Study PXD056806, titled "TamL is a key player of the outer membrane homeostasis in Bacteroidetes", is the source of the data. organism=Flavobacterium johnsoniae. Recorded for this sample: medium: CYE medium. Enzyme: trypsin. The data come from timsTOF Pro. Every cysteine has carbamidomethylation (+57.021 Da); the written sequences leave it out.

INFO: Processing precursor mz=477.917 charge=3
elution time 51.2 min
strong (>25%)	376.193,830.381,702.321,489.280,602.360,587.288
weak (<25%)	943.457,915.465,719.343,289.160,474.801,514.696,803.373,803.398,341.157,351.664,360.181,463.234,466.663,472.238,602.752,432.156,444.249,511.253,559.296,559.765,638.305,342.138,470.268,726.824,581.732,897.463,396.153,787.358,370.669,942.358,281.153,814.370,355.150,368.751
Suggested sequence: RPEGFDQLISGGR, probability 99%
Mods: none | Elemental formula: C61H98N20O20 | Calculated monoisotopic mass: 1430.7266 Da | Intensity explained: 75% | Bonds covered: 6 of 12 | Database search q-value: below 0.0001 | Neutral mass: 1430.729 Da | Order not shown by the fragments: R1-F5, G11-R13
What each peak is: 289.160 -> y3, 376.193 -> y4, 489.280 -> y5, 602.360 -> y6, 587.288 -> b5, 702.321 -> b6, 351.664 -> b6^2, 830.381 -> b7, 943.457 -> b8, 472.238 -> b8^2, 463.234 -> b8-H2O^2, 559.296 -> a5, 915.465 -> a8